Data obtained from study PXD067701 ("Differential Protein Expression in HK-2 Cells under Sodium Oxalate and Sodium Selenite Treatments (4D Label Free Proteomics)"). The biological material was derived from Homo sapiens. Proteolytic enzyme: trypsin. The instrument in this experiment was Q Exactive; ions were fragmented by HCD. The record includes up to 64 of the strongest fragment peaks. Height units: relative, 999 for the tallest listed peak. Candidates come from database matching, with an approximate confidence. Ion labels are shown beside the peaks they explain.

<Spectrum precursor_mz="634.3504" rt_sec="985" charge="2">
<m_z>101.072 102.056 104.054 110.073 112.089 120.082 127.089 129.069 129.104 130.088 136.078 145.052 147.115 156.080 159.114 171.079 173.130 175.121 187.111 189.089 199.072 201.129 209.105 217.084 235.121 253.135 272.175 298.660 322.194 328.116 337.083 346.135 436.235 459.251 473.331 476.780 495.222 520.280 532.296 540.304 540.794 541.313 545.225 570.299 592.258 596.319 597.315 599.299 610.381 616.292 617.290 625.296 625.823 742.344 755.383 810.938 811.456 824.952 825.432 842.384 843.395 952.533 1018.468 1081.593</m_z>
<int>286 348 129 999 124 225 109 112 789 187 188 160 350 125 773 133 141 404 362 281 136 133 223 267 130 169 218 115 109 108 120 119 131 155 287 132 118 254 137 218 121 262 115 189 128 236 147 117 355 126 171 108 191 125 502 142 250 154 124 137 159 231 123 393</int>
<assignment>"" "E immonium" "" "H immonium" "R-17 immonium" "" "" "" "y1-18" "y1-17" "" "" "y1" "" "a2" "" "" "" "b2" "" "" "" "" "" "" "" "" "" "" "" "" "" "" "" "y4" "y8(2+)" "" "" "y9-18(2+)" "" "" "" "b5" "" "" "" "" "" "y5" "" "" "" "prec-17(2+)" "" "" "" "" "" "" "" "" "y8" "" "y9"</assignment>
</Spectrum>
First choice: SVENDIHGLRK
Est. probability: 0.99
Theoretical neutral mass: 1266.6680 Da
Bonds covered: 6 of 10
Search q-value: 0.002
Species: Homo sapiens